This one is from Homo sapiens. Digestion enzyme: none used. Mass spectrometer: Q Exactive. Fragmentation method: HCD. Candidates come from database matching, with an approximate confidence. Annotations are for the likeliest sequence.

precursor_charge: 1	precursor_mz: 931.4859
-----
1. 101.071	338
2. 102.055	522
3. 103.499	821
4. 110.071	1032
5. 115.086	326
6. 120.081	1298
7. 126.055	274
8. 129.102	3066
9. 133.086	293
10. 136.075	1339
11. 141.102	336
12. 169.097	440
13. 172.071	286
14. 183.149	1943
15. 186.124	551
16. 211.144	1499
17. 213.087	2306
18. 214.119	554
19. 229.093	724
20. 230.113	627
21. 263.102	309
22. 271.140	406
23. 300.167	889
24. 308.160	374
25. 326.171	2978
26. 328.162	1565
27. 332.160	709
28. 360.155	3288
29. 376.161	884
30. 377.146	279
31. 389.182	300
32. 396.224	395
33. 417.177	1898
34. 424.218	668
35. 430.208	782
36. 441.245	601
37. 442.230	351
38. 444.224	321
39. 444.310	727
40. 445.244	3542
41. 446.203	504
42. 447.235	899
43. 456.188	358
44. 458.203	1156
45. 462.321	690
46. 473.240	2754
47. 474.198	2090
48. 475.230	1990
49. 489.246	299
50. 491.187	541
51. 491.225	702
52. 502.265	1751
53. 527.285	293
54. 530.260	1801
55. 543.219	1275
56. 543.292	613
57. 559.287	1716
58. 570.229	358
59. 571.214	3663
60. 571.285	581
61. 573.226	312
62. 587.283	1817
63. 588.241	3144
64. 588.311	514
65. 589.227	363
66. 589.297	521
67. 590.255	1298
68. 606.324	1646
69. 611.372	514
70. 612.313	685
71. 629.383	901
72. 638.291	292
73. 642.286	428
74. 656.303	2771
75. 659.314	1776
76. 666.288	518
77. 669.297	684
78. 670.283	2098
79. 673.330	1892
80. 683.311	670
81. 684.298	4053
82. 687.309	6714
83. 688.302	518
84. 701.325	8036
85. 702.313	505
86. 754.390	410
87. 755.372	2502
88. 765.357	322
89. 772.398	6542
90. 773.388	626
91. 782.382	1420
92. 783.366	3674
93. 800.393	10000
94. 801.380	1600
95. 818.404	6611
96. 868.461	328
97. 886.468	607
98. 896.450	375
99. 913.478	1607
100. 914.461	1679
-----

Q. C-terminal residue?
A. The residue is leucine or isoleucine (L/I).

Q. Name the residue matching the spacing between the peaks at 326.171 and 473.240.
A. Between the peaks lies a gap of 147.069, matching phenylalanine (F), for which the residue mass is 147.068.

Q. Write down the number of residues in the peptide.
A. Its length is 9 residues.

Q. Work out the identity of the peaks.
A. 800.393 is b_8, 701.325 is b_7, 818.404 is y_8, 772.398 is a_8, 684.298 is b_7-NH3, 783.366 is b_8-NH3, 445.244 is a_4, 360.155 is int(PDF), 588.241 is int(PDFGGN), 326.171 is b_3, 473.240 is b_4, 474.198 is int(PDFGG), 183.149 is a_2, 417.177 is int(PDFG), 673.330 is a_7, 587.283 is b_6, 530.260 is b_5, 502.265 is a_5, 559.287 is a_6, 914.461 is precursor-NH3, 606.324 is y_6, 913.478 is precursor-H2O, 801.380 is y_8-NH3, 328.162 is int(GGNV), 211.144 is b_2, 782.382 is b_8-H2O, 120.081 is immonium F, 376.161 is int(FGGN), 229.093 is int(GGN), 683.311 is b_7-H2O, 589.297 is y_6-NH3, 271.140 is int(GNV), 442.230 is y_5-NH3, 377.146 is int(DFGG)

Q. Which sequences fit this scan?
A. LPDFGGNVL, 99%

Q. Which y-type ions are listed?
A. y6 and y8.

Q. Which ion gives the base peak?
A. The m/z 800.393 peak is b_8, meaning the first 8 residues (LPDFGGNV), charge 1+.

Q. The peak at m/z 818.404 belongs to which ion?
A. m/z 818.404 is assigned as y_8, that is, the last 8 residues (PDFGGNVL), charge 1+.

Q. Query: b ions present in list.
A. b2, b3, b4, b5, b6, b7 and b8.